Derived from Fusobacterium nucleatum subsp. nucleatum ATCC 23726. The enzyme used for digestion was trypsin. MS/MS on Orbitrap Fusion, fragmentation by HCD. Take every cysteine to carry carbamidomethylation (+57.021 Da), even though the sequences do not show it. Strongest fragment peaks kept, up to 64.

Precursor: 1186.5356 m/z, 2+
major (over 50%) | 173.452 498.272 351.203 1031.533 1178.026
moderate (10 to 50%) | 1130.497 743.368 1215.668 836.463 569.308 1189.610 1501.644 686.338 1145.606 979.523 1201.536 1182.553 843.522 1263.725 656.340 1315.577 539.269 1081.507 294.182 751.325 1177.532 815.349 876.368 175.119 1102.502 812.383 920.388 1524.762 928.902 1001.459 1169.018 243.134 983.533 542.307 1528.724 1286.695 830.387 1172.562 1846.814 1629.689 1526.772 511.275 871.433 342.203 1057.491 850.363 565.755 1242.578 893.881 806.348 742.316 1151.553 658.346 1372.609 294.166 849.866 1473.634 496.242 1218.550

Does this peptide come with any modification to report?
No, there is none to report.

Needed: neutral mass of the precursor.
Using (m/z − 1.00728) × 2, the mass is 2371.057 Da.

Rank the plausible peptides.
RHSSAFGSGNEANGEQSSAFGFK [very high]

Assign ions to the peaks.
294.182 (y(2)); 351.203 (y(3)); 498.272 (y(4)); 569.308 (y(5)); 656.340 (y(6)); 871.433 (y(8)); 1057.491 (y(10)); 1242.578 (y(12)); 294.166 (b(2)); 539.269 (b(5)); 686.338 (b(6)); 743.368 (b(7)); 830.387 (b(8)); 1001.459 (b(10)); 1130.497 (b(11)); 565.755 (b(11) 2+); 1201.536 (b(12)); 1315.577 (b(13)); 1372.609 (b(14)); 1501.644 (b(15)); 751.325 (b(15) 2+); 1629.689 (b(16)); 815.349 (b(16) 2+); 812.383 (b(8)-H2O); 742.316 (b(15)-H2O 2+); 806.348 (b(16)-H2O 2+); 849.866 (b(17)-H2O 2+); 850.363 (b(17)-NH3 2+); 893.881 (b(18)-NH3 2+); 928.902 (b(19)-H2O 2+); 511.275 (a(5)); 658.346 (a(6)); 1102.502 (a(11)); 1177.532 (prec-H2O 2+); 1178.026 (prec-NH3 2+)

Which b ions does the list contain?
b2, b5, b6, b7, b8, b10, b11, b12, b13, b14, b15 and b16.

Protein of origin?
Hep/Hag repeat protein (HMPREF0397_0351, D5RAW6), residues 104 to 126.